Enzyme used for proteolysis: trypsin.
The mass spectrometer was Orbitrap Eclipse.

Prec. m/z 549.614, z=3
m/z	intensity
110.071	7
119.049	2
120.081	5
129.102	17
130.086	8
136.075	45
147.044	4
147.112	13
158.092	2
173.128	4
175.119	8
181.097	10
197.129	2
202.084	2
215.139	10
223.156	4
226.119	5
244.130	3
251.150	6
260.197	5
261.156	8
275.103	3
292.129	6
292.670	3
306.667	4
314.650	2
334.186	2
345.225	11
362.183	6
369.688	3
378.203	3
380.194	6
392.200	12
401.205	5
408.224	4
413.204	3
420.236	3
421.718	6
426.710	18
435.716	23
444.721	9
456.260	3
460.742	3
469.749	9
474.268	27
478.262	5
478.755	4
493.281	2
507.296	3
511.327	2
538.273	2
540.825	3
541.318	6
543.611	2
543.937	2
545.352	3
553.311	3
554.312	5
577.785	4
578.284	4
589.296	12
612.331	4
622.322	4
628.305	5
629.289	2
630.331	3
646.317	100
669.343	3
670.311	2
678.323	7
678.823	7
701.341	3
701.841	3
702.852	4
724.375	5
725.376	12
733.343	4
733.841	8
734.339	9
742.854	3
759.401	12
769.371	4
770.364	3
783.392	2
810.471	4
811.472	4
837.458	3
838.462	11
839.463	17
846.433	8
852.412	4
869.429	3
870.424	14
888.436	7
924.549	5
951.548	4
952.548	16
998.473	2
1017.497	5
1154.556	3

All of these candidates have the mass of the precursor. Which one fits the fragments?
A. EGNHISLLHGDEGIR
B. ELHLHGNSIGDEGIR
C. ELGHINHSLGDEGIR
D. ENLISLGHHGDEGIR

Option B. The b and y ions that match come to 6 for A, 17 for B, 11 for C and 6 for D.

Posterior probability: 99%
Assignments: [(646.317, "y6"), (474.268, "y4"), (435.716, "b8-H2O^2"), (870.424, "b8-H2O"), (589.296, "y5"), (392.200, "b7-H2O^2"), (759.401, "y7"), (345.225, "y3"), (215.139, "a2"), (444.721, "b8^2"), (175.119, "y1"), (846.433, "y8"), (888.436, "b8"), (110.071, "imm(H)"), (362.183, "b3-H2O"), (380.194, "b3"), (251.150, "int(LH)"), (401.205, "b7^2"), (1017.497, "y10"), (628.305, "y6-H2O"), (578.284, "b11-H2O^2"), (577.785, "y11^2"), (612.331, "b5-H2O"), (702.852, "y13^2"), (223.156, "int(LH-CO)"), (306.667, "b5-H2O^2"), (1154.556, "y11"), (669.343, "b6-H2O"), (456.260, "y4-H2O"), (630.331, "b5"), (543.611, "parent-H2O^3"), (629.289, "y6-NH3"), (493.281, "b4"), (158.092, "y1-NH3"), (543.937, "parent-NH3^3"), (783.392, "b7-H2O"), (202.084, "int(NS)")]